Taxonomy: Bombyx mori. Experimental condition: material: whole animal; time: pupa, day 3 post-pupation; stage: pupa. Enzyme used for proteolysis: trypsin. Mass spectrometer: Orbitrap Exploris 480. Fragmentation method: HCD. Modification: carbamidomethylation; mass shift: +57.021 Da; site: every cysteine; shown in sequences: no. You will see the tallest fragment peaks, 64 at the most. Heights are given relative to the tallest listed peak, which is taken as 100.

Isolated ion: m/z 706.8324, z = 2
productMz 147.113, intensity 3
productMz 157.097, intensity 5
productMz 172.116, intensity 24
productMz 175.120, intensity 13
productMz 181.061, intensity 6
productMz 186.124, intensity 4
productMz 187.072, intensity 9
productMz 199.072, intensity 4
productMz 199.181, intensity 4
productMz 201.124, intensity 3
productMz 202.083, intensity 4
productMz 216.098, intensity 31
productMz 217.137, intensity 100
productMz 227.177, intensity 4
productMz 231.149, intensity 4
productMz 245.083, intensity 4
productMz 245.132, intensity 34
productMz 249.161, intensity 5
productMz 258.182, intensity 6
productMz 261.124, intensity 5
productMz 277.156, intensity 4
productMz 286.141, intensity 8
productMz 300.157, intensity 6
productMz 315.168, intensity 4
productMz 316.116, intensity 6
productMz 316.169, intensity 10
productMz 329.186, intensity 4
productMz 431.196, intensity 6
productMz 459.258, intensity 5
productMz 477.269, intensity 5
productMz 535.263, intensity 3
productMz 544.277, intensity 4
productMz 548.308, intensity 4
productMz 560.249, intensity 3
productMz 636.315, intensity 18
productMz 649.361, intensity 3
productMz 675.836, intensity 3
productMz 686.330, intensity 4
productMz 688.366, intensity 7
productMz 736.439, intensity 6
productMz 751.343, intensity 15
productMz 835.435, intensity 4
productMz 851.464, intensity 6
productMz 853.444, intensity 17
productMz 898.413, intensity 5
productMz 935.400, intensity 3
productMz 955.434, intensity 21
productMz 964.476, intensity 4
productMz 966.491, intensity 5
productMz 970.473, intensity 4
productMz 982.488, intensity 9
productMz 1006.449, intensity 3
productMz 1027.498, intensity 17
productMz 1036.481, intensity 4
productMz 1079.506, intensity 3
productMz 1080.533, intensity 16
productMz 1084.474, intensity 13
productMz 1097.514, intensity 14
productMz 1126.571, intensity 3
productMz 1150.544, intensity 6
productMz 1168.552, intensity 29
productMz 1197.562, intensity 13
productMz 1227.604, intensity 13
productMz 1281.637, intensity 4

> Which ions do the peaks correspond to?
175.120 = y1, 199.072 = b2-NH3, 216.098 = b2, 300.157 = int LEG, 329.186 = b3, 535.263 = y4, 636.315 = y5, 751.343 = y6, 898.413 = y7, 955.434 = y8, 1084.474 = y9, 1197.562 = y10

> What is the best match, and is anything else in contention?
#1 SQLEGFN[Deamidated]TSCLR, high, 99%

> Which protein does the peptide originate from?
Thymosin beta (733028, A0A8R2M5U8), residues 23 to 34.

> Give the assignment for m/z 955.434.
The m/z 955.434 peak is y8, meaning the last 8 residues (GFNTSCLR), charge 1+.

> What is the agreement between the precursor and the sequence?
Theory gives m/z 706.8274; the error is then +7.1 ppm.